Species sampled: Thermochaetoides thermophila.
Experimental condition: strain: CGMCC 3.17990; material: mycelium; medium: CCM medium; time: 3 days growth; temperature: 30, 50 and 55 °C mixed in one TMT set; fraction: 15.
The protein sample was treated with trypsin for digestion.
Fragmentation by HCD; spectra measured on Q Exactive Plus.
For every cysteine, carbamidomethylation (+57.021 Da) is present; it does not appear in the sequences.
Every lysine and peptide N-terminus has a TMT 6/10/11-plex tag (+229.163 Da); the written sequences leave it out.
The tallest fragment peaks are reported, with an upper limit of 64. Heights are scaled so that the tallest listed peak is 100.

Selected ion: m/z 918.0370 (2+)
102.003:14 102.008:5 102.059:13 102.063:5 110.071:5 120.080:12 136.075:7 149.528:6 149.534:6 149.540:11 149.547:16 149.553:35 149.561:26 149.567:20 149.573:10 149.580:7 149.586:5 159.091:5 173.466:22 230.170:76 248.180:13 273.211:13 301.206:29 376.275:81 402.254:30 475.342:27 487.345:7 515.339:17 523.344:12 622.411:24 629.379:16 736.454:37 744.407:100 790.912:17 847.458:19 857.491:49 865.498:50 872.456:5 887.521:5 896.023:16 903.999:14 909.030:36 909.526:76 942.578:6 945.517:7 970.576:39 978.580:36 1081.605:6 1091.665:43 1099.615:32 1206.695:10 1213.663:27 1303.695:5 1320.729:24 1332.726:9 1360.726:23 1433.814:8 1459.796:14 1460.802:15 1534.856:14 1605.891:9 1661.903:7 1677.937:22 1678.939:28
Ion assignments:
- b5, 744.407
- y1, 376.275
- intact tag, 230.170
- prec-NH3 2+, 909.526
- y5, 865.498
- b6, 857.491
- y7, 1091.665
- b7, 970.576
- y4, 736.454
- y6, 978.580
- prec-H2O 2+, 909.030
- b8, 1099.615
- b2, 402.254
- b1, 301.206
- b9, 1213.663
- y2, 475.342
- y3, 622.411
- y9, 1320.729
- b10, 1360.726
- b3, 515.339
- b4, 629.379
- b11 13C, 1460.802
- b11, 1459.796
- y11, 1534.856
- a1, 273.211
- imm. F, 120.080
- y8, 1206.695
- a10, 1332.726
- y10, 1433.814
- a3, 487.345
- a7, 942.578
- b8-H2O, 1081.605
- y9-NH3, 1303.695
Putative peptide: ATLNDLIENFVK
Confidence: very high, 99%
Mods: only the fixed ones
Monoisotopic mass: 1834.0606 Da
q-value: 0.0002
Organism: Chaetomium thermophilum
Measured neutral mass: 1834.059 Da